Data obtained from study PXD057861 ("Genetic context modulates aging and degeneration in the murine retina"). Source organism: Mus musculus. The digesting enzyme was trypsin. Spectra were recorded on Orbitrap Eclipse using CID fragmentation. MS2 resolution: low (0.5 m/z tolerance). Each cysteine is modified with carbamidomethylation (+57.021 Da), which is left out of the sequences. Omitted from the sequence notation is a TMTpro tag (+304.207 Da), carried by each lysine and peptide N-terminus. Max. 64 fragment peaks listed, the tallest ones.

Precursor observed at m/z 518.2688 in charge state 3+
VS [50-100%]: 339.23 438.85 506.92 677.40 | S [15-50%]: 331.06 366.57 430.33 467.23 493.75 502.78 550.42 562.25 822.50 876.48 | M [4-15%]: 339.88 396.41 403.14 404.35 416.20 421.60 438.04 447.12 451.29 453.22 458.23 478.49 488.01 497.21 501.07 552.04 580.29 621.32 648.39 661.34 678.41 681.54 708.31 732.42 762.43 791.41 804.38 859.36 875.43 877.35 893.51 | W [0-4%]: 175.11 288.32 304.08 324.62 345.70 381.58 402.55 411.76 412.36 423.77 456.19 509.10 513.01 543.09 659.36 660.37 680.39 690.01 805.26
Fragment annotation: 175.11 (y1+ +R), 288.32 (y2+ +L), 451.29 (y3+ +Y), 580.29 (y4+ +E), 677.40 (y5+ +P), 339.23 (y5++), 791.41 (y6+ +N), 396.41 (y6++), 453.22 (y7++ +N), 404.35 (b1+ +V), 648.39 (b3+ +DE), 762.43 (b4+ +N), 876.48 (b5+ +N), 438.85 (b5++), 690.01 (b9++), 562.25 (y4-H2O+), 659.36 (y5-H2O+), 678.41 (y5+ isotope), 877.35 (b5+ isotope)
Interpretation: VDENNPEYLR (0.99)
Modifications: only the fixed ones; Mass error: -0.5 ppm; Matched intensity: 42%; Cleavages seen: 8 of 9; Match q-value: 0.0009; Protein match: Alpha-adducin (Add1, Q9QYC0); Location: 28-37; Species: Mus musculus; Observed mass: 1551.785 Da; Order not fixed by the main ion series: D2-E3